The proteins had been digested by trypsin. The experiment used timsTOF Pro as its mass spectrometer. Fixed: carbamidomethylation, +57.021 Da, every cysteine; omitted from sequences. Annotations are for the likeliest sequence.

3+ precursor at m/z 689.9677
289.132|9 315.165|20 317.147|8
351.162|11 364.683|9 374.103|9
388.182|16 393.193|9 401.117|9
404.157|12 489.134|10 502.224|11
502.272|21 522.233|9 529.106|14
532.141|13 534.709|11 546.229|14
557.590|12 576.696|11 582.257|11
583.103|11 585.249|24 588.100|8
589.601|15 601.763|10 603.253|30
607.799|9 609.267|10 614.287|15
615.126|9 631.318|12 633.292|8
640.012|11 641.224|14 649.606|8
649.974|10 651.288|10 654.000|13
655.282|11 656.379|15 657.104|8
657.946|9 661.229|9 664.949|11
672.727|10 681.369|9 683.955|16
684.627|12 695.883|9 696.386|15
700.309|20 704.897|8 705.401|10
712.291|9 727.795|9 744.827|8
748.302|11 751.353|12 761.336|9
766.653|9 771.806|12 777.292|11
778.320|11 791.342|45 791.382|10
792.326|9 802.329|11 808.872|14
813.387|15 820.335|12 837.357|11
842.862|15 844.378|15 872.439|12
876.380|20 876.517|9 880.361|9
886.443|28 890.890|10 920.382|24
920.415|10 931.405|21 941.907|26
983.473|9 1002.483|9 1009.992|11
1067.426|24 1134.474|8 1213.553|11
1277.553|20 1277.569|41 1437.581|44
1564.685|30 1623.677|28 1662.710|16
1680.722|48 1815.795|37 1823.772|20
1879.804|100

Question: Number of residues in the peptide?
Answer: Length: 18 residues.

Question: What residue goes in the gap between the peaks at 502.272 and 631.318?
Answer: The two peaks differ by 129.046; this matches glutamate (E), residue mass 129.043.

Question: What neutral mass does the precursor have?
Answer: The value is 2066.881 Da, the product of (m/z − 1.00728) and 3.

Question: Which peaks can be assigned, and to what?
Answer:
m/z 315.165: int(ADK)
m/z 317.147: b4
m/z 388.182: b5
m/z 404.157: int(DKC)
m/z 502.272: y4
m/z 582.257: y9-NH3^2
m/z 614.287: b7-NH3
m/z 631.318: y5
m/z 683.955: precursor-H2O^3
m/z 791.342: b8
m/z 844.378: y14-CH4SO^2
m/z 876.380: y14^2
m/z 920.382: y7
m/z 931.405: y16-H2O^2
m/z 983.473: b10-H2O
m/z 1067.426: y8
m/z 1213.553: b12-CH4SO
m/z 1277.553: b12
m/z 1277.569: y10
m/z 1437.581: b13
m/z 1662.710: y13-H2O
m/z 1680.722: y13
m/z 1879.804: y16

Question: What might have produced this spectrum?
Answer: {"STGAADKCPLM(+15.99)ECEFAHK": "very strong"}

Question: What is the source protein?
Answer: Antihemorrhagic factor cHLP-B-like (fetub, A0A8C9YDK9, Sander lucioperca), residues 216 to 233.

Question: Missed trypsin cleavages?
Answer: 1; cleavage was missed after K7.

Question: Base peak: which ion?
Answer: The signal at m/z 1879.804 corresponds to y16, namely the last 16 residues (GAADKCPLMECEFAHK), charge 1+.